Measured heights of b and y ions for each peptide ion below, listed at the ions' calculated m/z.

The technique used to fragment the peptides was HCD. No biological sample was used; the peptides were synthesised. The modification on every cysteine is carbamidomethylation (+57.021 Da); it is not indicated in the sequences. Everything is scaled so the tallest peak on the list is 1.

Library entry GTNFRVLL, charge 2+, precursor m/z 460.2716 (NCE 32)
peak_mz = 761.467 relInt = 1.00 assignment = y6
peak_mz = 647.424 relInt = 0.42 assignment = y5
peak_mz = 132.102 relInt = 0.31 assignment = y1
peak_mz = 576.289 relInt = 0.30 assignment = b5
peak_mz = 675.357 relInt = 0.30 assignment = b6
peak_mz = 500.355 relInt = 0.25 assignment = y4
peak_mz = 788.441 relInt = 0.22 assignment = b7
peak_mz = 159.076 relInt = 0.20 assignment = b2

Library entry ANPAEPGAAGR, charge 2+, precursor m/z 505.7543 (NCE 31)
peak_mz = 528.289 relInt = 1.00 assignment = y6
peak_mz = 413.214 relInt = 0.97 assignment = y9++
peak_mz = 825.421 relInt = 0.32 assignment = y9
peak_mz = 657.331 relInt = 0.25 assignment = y7
peak_mz = 186.087 relInt = 0.15 assignment = b2
peak_mz = 728.369 relInt = 0.15 assignment = y8
peak_mz = 354.177 relInt = 0.05 assignment = b4
peak_mz = 264.648 relInt = 0.04 assignment = y6++
peak_mz = 283.140 relInt = 0.04 assignment = b3
peak_mz = 431.236 relInt = 0.04 assignment = y5
peak_mz = 483.220 relInt = 0.04 assignment = b5
peak_mz = 303.178 relInt = 0.03 assignment = y3
peak_mz = 470.236 relInt = 0.02 assignment = y10++
peak_mz = 175.119 relInt = 0.01 assignment = y1
peak_mz = 232.140 relInt = 0.01 assignment = y2
peak_mz = 329.169 relInt = 0.01 assignment = y7++

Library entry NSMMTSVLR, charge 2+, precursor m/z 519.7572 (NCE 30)
peak_mz = 706.392 relInt = 1.00 assignment = y6
peak_mz = 575.351 relInt = 0.71 assignment = y5
peak_mz = 837.432 relInt = 0.64 assignment = y7
peak_mz = 202.082 relInt = 0.30 assignment = b2
peak_mz = 333.123 relInt = 0.23 assignment = b3
peak_mz = 474.303 relInt = 0.22 assignment = y4
peak_mz = 924.464 relInt = 0.16 assignment = y8
peak_mz = 175.119 relInt = 0.09 assignment = y1
peak_mz = 288.203 relInt = 0.04 assignment = y2
peak_mz = 387.271 relInt = 0.04 assignment = y3
peak_mz = 419.220 relInt = 0.03 assignment = y7++
peak_mz = 462.736 relInt = 0.03 assignment = y8++

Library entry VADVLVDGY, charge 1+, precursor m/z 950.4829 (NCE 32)
peak_mz = 286.140 relInt = 1.00 assignment = b3
peak_mz = 385.208 relInt = 0.59 assignment = b4
peak_mz = 498.292 relInt = 0.57 assignment = b5
peak_mz = 354.130 relInt = 0.07 assignment = y3
peak_mz = 171.113 relInt = 0.06 assignment = b2
peak_mz = 239.103 relInt = 0.06 assignment = y2
peak_mz = 597.361 relInt = 0.06 assignment = b6
peak_mz = 182.081 relInt = 0.05 assignment = y1
peak_mz = 566.282 relInt = 0.03 assignment = y5
peak_mz = 453.198 relInt = 0.02 assignment = y4
peak_mz = 712.388 relInt = 0.01 assignment = b7

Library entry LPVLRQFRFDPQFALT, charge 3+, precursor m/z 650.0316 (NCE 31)
peak_mz = 858.473 relInt = 1.00 assignment = b14++
peak_mz = 749.420 relInt = 0.91 assignment = b12++
peak_mz = 636.864 relInt = 0.84 assignment = b10++
peak_mz = 822.954 relInt = 0.52 assignment = b13++
peak_mz = 120.066 relInt = 0.31 assignment = y1
peak_mz = 915.015 relInt = 0.23 assignment = b15++
peak_mz = 233.150 relInt = 0.22 assignment = y2
peak_mz = 685.391 relInt = 0.04 assignment = b11++
peak_mz = 211.144 relInt = 0.02 assignment = b2
peak_mz = 1272.721 relInt = 0.02 assignment = b10
peak_mz = 310.213 relInt = 0.01 assignment = b3

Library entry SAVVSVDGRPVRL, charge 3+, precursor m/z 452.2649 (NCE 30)
peak_mz = 549.325 relInt = 1.00 assignment = y10++
peak_mz = 499.791 relInt = 0.70 assignment = y9++
peak_mz = 598.859 relInt = 0.63 assignment = y11++
peak_mz = 349.227 relInt = 0.33 assignment = y6++
peak_mz = 159.076 relInt = 0.23 assignment = b2
peak_mz = 258.145 relInt = 0.13 assignment = b3
peak_mz = 456.275 relInt = 0.05 assignment = y8++
peak_mz = 634.378 relInt = 0.05 assignment = y12++
peak_mz = 406.741 relInt = 0.02 assignment = y7++
peak_mz = 543.314 relInt = 0.02 assignment = b6
peak_mz = 357.213 relInt = 0.01 assignment = b4

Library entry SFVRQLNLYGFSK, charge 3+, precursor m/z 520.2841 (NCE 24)
peak_mz = 662.872 relInt = 1.00 assignment = y11++
peak_mz = 601.298 relInt = 0.45 assignment = y5
peak_mz = 438.235 relInt = 0.32 assignment = y4
peak_mz = 235.108 relInt = 0.21 assignment = b2
peak_mz = 714.382 relInt = 0.20 assignment = y6
peak_mz = 845.463 relInt = 0.20 assignment = b7
peak_mz = 613.338 relInt = 0.17 assignment = y10++
peak_mz = 828.425 relInt = 0.15 assignment = y7
peak_mz = 423.235 relInt = 0.14 assignment = b7++
peak_mz = 479.777 relInt = 0.08 assignment = b8++
peak_mz = 618.336 relInt = 0.08 assignment = b5
peak_mz = 731.420 relInt = 0.08 assignment = b6
peak_mz = 958.547 relInt = 0.08 assignment = b8
peak_mz = 234.145 relInt = 0.05 assignment = y2
peak_mz = 301.153 relInt = 0.05 assignment = y5++
peak_mz = 471.258 relInt = 0.05 assignment = y8++
peak_mz = 736.406 relInt = 0.05 assignment = y12++
peak_mz = 309.672 relInt = 0.04 assignment = b5++
peak_mz = 366.214 relInt = 0.04 assignment = b6++
peak_mz = 414.716 relInt = 0.04 assignment = y7++
peak_mz = 357.695 relInt = 0.03 assignment = y6++
peak_mz = 147.113 relInt = 0.02 assignment = y1
peak_mz = 381.213 relInt = 0.02 assignment = y3
peak_mz = 941.509 relInt = 0.02 assignment = y8
peak_mz = 334.176 relInt = 0.01 assignment = b3
peak_mz = 490.277 relInt = 0.01 assignment = b4

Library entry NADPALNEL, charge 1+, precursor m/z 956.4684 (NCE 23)
peak_mz = 656.361 relInt = 1.00 assignment = y6
peak_mz = 582.288 relInt = 0.69 assignment = b6
peak_mz = 825.374 relInt = 0.40 assignment = b8
peak_mz = 696.331 relInt = 0.32 assignment = b7
peak_mz = 771.388 relInt = 0.24 assignment = y7
peak_mz = 469.204 relInt = 0.15 assignment = b5

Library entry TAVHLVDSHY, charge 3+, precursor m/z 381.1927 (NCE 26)
peak_mz = 435.709 relInt = 1.00 assignment = y7++
peak_mz = 520.762 relInt = 0.80 assignment = y9++
peak_mz = 485.243 relInt = 0.58 assignment = y8++
peak_mz = 733.352 relInt = 0.53 assignment = y6
peak_mz = 620.267 relInt = 0.35 assignment = y5
peak_mz = 406.172 relInt = 0.23 assignment = y3
peak_mz = 521.199 relInt = 0.20 assignment = y4
peak_mz = 173.092 relInt = 0.16 assignment = b2
peak_mz = 409.219 relInt = 0.12 assignment = b4
peak_mz = 319.140 relInt = 0.11 assignment = y2
peak_mz = 182.081 relInt = 0.08 assignment = y1
peak_mz = 870.410 relInt = 0.08 assignment = y7
peak_mz = 522.303 relInt = 0.05 assignment = b5
peak_mz = 205.113 relInt = 0.02 assignment = b4++
peak_mz = 261.655 relInt = 0.02 assignment = b5++

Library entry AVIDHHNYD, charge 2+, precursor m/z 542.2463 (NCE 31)
peak_mz = 171.113 relInt = 1.00 assignment = b2
peak_mz = 913.380 relInt = 0.92 assignment = y7
peak_mz = 457.194 relInt = 0.84 assignment = y7++
peak_mz = 394.196 relInt = 0.65 assignment = b7++
peak_mz = 800.296 relInt = 0.56 assignment = y6
peak_mz = 685.269 relInt = 0.48 assignment = y5
peak_mz = 548.210 relInt = 0.45 assignment = y4
peak_mz = 475.728 relInt = 0.33 assignment = b8++
peak_mz = 787.385 relInt = 0.32 assignment = b7
peak_mz = 297.108 relInt = 0.31 assignment = y2
peak_mz = 673.342 relInt = 0.28 assignment = b6
peak_mz = 506.728 relInt = 0.27 assignment = y8++
peak_mz = 284.197 relInt = 0.07 assignment = b3
peak_mz = 337.174 relInt = 0.05 assignment = b6++
peak_mz = 400.652 relInt = 0.05 assignment = y6++
peak_mz = 411.151 relInt = 0.05 assignment = y3
peak_mz = 1012.448 relInt = 0.05 assignment = y8
peak_mz = 134.045 relInt = 0.04 assignment = y1
peak_mz = 399.224 relInt = 0.04 assignment = b4

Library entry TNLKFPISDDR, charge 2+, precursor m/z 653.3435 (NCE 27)
peak_mz = 702.342 relInt = 1.00 assignment = y6
peak_mz = 849.410 relInt = 0.86 assignment = y7
peak_mz = 216.098 relInt = 0.45 assignment = b2
peak_mz = 604.345 relInt = 0.38 assignment = b5
peak_mz = 290.146 relInt = 0.31 assignment = y2
peak_mz = 977.505 relInt = 0.30 assignment = y8
peak_mz = 329.182 relInt = 0.26 assignment = b3
peak_mz = 175.119 relInt = 0.11 assignment = y1
peak_mz = 489.256 relInt = 0.11 assignment = y8++
peak_mz = 545.798 relInt = 0.11 assignment = y9++
peak_mz = 457.277 relInt = 0.10 assignment = b4
peak_mz = 1016.541 relInt = 0.10 assignment = b9
peak_mz = 1090.589 relInt = 0.10 assignment = y9
peak_mz = 602.820 relInt = 0.07 assignment = y10++
peak_mz = 492.205 relInt = 0.04 assignment = y4
peak_mz = 1131.568 relInt = 0.04 assignment = b10
peak_mz = 425.209 relInt = 0.02 assignment = y7++